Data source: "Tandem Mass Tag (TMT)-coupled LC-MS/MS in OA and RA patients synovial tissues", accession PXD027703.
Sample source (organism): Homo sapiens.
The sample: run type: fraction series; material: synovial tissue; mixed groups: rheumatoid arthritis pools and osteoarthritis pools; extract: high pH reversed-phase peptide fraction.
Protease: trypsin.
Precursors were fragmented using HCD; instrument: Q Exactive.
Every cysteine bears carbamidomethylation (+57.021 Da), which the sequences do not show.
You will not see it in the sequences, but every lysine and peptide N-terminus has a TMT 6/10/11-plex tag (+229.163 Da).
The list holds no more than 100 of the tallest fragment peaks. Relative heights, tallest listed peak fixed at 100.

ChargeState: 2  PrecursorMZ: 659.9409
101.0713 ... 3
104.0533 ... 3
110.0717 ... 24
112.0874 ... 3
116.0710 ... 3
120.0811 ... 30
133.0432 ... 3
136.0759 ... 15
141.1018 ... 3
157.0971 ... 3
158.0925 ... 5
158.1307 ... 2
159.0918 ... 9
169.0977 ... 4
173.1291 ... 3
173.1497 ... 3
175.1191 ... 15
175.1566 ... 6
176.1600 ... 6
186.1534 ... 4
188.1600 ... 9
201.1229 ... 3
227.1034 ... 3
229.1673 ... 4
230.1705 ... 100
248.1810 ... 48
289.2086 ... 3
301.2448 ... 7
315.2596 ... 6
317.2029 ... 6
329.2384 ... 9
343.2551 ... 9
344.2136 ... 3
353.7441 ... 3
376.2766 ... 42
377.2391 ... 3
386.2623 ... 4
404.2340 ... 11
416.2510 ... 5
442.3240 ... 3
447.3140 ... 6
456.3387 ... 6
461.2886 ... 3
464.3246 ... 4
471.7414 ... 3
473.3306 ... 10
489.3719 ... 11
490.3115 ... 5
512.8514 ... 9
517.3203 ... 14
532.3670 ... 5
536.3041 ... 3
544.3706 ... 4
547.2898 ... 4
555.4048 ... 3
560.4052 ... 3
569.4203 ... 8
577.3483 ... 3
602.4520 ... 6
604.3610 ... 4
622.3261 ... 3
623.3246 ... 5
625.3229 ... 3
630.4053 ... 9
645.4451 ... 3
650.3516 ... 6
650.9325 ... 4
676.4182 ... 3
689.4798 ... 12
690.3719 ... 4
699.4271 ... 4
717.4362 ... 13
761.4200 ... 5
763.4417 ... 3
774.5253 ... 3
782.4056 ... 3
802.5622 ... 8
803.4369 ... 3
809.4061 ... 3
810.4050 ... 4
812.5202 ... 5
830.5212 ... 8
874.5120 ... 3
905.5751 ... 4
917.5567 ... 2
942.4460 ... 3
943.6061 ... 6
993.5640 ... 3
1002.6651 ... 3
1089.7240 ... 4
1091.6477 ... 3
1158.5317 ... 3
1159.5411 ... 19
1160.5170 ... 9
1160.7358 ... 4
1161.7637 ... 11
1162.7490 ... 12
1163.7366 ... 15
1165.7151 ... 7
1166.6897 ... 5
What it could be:
  SSLISLLK (confidence 95%)
Modifications: only the fixed ones
Calculated mass: 1317.8637 Da
Precursor mass error: +2.7 ppm
Share of listed intensity explained: 32%
Cleavages seen: 7 of 7
Residues whose order the peaks leave open: none
Peak labels: 230.1705 tag ion | 289.2086 a1 | 317.2029 b1 | 376.2766 y1 | 404.2340 b2 | 517.3203 b3 | 602.4520 y3 | 630.4053 b4 | 650.9325 p-H2O++ | 689.4798 y4 | 699.4271 b5-H2O | 717.4362 b5 | 802.5622 y5 | 830.5212 b6 | 943.6061 b7